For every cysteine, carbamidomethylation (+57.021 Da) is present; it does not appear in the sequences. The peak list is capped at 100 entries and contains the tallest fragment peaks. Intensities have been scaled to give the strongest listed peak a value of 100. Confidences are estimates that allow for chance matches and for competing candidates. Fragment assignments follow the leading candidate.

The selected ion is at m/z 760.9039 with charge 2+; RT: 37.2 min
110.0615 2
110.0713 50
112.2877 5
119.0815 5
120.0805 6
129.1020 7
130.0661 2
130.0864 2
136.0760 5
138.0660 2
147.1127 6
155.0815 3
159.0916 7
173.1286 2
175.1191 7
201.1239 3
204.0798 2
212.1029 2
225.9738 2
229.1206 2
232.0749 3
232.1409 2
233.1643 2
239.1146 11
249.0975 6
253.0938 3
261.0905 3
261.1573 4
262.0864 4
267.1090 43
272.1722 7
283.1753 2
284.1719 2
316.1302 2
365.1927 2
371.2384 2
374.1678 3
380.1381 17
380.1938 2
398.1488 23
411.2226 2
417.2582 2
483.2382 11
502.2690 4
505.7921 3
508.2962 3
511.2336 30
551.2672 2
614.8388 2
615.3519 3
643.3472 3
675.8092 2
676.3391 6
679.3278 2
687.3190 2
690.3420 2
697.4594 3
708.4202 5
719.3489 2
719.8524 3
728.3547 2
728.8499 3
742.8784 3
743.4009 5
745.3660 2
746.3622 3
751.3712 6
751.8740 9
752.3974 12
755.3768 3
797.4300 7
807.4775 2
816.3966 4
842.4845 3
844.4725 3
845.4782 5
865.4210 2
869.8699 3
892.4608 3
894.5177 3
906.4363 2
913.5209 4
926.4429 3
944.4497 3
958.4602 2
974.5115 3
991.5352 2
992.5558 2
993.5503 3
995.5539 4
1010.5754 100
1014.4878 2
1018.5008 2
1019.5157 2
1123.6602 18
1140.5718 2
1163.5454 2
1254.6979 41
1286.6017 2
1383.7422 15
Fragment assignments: [(175.1191, "y1"), (502.2690, "y4"), (615.3519, "y5"), (842.4845, "y7"), (913.5209, "y8"), (1010.5754, "y9"), (505.7921, "y9(2+)"), (1123.6602, "y10"), (1254.6979, "y11"), (1383.7422, "y12"), (267.1090, "b2"), (398.1488, "b3"), (511.2336, "b4"), (679.3278, "b6"), (993.5503, "y9-NH3"), (249.0975, "b2-H2O"), (380.1381, "b3-H2O"), (239.1146, "a2"), (483.2382, "a4"), (752.3974, "p-NH3(2+)"), (261.0905, "EM internal"), (110.0713, "immonium H")]
Peptide call: HEMLPANLLQAQR
Match probability: 0.99
Chemical formula: C65H109N21O19S
Theoretical neutral mass: 1519.7929 Da
Mass error: +0.2 ppm
Share of listed intensity explained: 63%
Bonds covered: 9 of 12
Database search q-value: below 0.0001
Protein: 6-phosphogluconate dehydrogenase, decarboxylating (F2P81_011705, A0A6A4SQW3)
Protein positions: 3727-3739

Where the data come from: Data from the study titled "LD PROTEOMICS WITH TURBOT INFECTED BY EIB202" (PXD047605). Species sampled: Scophthalmus maximus. Experimental condition: material: liver lipid droplets; time: 48 hours post-injection; treatment: PBS injection (control). The digestion used trypsin. Spectra were recorded on Q Exactive HF using HCD fragmentation.